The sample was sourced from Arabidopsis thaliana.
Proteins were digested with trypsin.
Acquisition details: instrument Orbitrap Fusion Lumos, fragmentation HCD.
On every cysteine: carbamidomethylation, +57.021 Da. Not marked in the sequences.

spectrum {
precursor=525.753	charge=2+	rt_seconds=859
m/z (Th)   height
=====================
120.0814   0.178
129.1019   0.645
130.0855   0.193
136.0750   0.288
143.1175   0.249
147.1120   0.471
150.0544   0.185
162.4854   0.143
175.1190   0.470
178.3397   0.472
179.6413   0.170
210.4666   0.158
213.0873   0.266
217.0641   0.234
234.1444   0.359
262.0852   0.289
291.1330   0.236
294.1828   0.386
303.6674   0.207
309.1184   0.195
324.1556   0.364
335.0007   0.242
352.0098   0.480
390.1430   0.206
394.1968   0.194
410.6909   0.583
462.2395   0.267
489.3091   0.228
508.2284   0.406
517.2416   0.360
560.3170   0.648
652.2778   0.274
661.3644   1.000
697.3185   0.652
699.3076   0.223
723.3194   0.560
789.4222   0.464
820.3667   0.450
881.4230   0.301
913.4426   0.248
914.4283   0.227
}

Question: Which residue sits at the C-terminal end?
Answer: Arginine, symbol R.

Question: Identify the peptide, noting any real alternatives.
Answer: M[Oxidation]NQTGNTIR, probability 98%

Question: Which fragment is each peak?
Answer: 175.1190 is y1; 262.0852 is b2; 390.1430 is b3; 517.2416 is p-NH3²⁺; 560.3170 is y5; 661.3644 is y6; 699.3076 is b7-CH4SO; 789.4222 is y7

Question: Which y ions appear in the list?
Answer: y1, y5, y6 and y7.

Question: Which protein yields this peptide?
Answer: Purine permease 14 (PUP14, Q9FXH5), residues 33 to 41 (not unique: other genes encoding it, 2).